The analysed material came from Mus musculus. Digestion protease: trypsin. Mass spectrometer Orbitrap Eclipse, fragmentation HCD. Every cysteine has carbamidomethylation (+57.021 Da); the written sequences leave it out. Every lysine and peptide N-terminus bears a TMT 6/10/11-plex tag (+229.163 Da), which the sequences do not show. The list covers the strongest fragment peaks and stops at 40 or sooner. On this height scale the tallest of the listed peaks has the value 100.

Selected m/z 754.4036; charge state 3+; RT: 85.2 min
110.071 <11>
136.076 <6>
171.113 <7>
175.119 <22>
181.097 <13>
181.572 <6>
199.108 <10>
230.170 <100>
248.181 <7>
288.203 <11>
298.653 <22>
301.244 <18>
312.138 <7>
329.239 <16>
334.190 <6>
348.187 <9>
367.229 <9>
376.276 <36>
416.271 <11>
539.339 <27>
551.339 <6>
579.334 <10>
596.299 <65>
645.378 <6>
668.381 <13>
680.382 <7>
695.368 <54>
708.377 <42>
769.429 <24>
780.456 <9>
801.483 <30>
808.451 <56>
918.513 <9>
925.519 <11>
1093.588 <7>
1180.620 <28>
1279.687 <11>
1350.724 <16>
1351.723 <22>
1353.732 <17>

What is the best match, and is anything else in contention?
HNDVIPTMAQGVTEYK, probability 99%

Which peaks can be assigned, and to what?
[(110.071, "H immonium"), (136.076, "Y immonium"), (171.113, "int PT-CO"), (181.097, "int PT-H2O"), (199.108, "int PT"), (230.170, "whole tag"), (298.653, "b3²⁺"), (348.187, "b4²⁺"), (367.229, "b1"), (376.276, "y1"), (539.339, "y2"), (596.299, "b3"), (668.381, "y3"), (695.368, "b4"), (769.429, "y4"), (780.456, "a5"), (808.451, "b5"), (925.519, "y6")]
Likely co-fragmented peptide: VSYEPITTTLR, 2+, precursor 754.93. Ions: y1 175.119, y2 288.203, b2 416.271, b3 579.334, b4 708.377, y7 801.483, b6 918.513, y9 1093.588, y10 1180.620